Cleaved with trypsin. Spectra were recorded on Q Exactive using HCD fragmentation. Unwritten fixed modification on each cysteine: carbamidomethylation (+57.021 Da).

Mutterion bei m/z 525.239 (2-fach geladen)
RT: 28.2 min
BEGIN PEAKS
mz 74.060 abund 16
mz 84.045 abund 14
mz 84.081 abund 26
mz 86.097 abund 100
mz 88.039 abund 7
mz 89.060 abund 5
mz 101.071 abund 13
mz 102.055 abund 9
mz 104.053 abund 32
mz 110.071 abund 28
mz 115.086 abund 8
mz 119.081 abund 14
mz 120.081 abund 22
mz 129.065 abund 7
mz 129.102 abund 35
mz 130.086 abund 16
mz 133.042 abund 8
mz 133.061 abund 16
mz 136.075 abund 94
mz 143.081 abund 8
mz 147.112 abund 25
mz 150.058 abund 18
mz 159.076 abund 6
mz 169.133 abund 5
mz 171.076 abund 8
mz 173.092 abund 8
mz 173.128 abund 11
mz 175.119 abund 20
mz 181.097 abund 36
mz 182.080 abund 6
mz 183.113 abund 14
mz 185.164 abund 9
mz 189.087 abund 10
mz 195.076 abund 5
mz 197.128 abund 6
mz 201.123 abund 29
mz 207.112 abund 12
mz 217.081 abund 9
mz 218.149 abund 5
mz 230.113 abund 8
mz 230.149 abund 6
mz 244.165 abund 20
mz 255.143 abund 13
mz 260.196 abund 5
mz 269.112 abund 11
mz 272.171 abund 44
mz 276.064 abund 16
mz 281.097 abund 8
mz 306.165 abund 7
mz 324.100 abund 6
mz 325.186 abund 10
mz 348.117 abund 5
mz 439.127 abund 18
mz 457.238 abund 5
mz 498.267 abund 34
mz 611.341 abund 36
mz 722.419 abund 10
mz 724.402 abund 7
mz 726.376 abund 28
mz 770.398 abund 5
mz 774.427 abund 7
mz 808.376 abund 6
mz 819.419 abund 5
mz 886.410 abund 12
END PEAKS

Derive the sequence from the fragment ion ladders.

Precursor (2+) at m/z 525.239: neutral mass 1048.463 Da.

y series, read from the C-terminus, beginning at water plus a proton (19.018):
y1 175.119: +156.101 = R
y2 272.171: +97.052 = P
y4 498.267: +226.096 = a gap consistent with E + P
y6 726.376: +228.109 = a gap consistent with D + L/I, or E + V, or M + P
y7 886.410: +160.034 = C(+57.02)
Remainder from the last y ion to MH+: 163.06 = Y

b-ion ladder, read starting at the N-terminus, from a single proton (1.007):
b2 324.100: +323.093 = a gap consistent with C(+57.02) + Y
b3 439.127: +115.027 = D

Across the two ladders, b 439.127 to the complement of y 498.267: 113.08 = L/I

These steps get as far as YCDL<226.096>PR, leaving the gaps open. L = Leu or Ile.

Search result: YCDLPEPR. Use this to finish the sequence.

Gap 226.096 -> PE (226.095)
Peptide mass: 1048.465 Da (calculated).

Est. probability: 99%
Annotated peaks:
m/z 84.05: immonium E-18
m/z 86.10: immonium L/I
m/z 88.04: immonium D
m/z 102.06: immonium E
m/z 133.04: immonium C(cam)
m/z 136.08: immonium Y
m/z 175.12: y_1
m/z 255.14: y_2-17
m/z 272.17: y_2
m/z 324.10: b_2
m/z 439.13: b_3
m/z 498.27: y_4
m/z 726.38: y_6
m/z 886.41: y_7